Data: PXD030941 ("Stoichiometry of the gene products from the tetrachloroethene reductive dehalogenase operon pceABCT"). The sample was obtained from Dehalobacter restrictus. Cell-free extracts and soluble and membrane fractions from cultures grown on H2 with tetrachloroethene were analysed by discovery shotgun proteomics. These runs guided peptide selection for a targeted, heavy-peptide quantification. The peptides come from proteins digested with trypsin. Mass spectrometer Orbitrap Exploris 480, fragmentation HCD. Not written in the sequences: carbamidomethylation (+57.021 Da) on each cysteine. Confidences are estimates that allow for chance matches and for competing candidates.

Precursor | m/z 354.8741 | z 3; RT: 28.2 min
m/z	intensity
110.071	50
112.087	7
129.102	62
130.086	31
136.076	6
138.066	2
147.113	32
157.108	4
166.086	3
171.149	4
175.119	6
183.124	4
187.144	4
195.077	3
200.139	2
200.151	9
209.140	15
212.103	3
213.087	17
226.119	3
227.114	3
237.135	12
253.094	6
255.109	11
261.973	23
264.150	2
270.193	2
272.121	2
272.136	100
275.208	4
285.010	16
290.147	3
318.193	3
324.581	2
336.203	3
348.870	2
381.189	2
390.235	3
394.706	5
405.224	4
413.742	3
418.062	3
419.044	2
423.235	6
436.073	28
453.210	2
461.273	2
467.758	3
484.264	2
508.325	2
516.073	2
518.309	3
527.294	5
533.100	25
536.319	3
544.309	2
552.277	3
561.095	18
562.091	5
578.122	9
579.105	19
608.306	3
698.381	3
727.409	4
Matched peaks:
mz,ion
110.071,H immonium
129.102,y1-H2O
130.086,y1-NH3
147.113,y1
209.140,a2
237.135,b2
264.150,y4++
275.208,y2
318.193,b3-H2O
336.203,b3
348.870,precursor-H2O+++
381.189,internal HDK
390.235,y3
394.706,b7++
405.224,b4-H2O
413.742,y7++
423.235,b4
453.210,internal SLHD
508.325,a5
518.309,b5-H2O
527.294,y4
536.319,b5
727.409,y6
First choice: HVVSLHDKK [almost certain]
Modifications: none | Error: +2.2 ppm | Share of listed intensity explained: 41% | Bonds covered: 7 of 8 | Protein: RNA methyltransferase (GQ588_01885, A0A857DGY5) | Observed mass: 1061.600 Da